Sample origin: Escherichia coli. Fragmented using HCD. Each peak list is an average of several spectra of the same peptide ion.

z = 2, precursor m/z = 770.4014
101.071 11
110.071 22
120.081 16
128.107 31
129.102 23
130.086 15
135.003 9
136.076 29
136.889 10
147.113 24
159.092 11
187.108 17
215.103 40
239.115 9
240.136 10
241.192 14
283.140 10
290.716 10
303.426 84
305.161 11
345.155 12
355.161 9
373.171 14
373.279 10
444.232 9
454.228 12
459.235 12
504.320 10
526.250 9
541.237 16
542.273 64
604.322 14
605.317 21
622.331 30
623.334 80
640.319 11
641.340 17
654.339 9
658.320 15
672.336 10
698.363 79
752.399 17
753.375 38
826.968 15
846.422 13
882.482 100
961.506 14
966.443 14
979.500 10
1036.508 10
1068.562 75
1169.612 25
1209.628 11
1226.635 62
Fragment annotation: {"120.081": "F immonium", "136.076": "Y immonium", "159.092": "W immonium", "187.108": "a(2)", "215.103": "b(2)", "305.161": "y(2)-NH3", "345.155": "int(GTW)", "373.171": "int(DVGT)", "444.232": "int(VGTW)", "454.228": "b(5)-H2O", "542.273": "y(4)", "641.340": "y(5)", "658.320": "b(6)", "698.363": "y(6)", "882.482": "y(8)", "1068.562": "y(9)", "1169.612": "y(10)", "1226.635": "y(11)"}
Peptide: VDVGTWIAGVGYRF
Estimated confidence: 99%
PTMs: none; Chemical formula: C73H106N18O19; Monoisotopic mass: 1538.7882 Da; Intensity explained: 48%; Source protein: Outer membrane protein X (ompX, P0A917); Residues: 158-171; Taxon: Escherichia coli